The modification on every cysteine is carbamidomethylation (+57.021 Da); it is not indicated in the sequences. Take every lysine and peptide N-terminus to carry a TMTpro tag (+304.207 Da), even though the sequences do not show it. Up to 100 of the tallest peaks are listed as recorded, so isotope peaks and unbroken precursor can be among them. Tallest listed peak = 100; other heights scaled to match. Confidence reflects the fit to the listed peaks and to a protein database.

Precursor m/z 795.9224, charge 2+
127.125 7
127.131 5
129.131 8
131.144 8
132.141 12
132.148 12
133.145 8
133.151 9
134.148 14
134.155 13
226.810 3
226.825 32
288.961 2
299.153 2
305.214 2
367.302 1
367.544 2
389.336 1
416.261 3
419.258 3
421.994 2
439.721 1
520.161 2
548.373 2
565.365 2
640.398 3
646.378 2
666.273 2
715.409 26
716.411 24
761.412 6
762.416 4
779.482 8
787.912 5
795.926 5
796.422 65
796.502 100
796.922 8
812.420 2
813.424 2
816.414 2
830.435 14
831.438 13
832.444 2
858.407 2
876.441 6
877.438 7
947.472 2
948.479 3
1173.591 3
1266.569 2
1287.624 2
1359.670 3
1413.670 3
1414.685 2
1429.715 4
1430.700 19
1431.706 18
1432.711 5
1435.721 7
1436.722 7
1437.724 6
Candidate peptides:
#1 NNLDN(+0.98)AVEQLR (99%)
PTMs: deamidation on N5; Calculated mass: 1589.8334 Da; Precursor error: -2.0 ppm; Share of listed intensity explained: 40%; Measured neutral mass: 1589.830 Da
Ions assigned:
  715.41 y_6
  716.41 y_6 isotope
  830.44 y_7
  134.15 tag reporter
  134.16 tag reporter
  831.44 y_7 isotope
  132.15 tag reporter
  132.14 tag reporter
  133.15 tag reporter
  133.15 tag reporter
  131.14 tag reporter
  129.13 tag reporter
  127.13 tag reporter
  877.44 b_5 isotope
  876.44 b_5
  761.41 b_4
  127.13 tag reporter
  795.93 parent++
  762.42 b_4 isotope
  419.26 b_1
  416.26 y_3
  305.21 whole tag
  812.42 y_7-H2O
  813.42 y_7-H2O isotope
  832.44 y_7 2nd isotope
  646.38 b_3
  947.47 b_6

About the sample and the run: Proteolysis: trypsin. Source instrument: Orbitrap Fusion Lumos.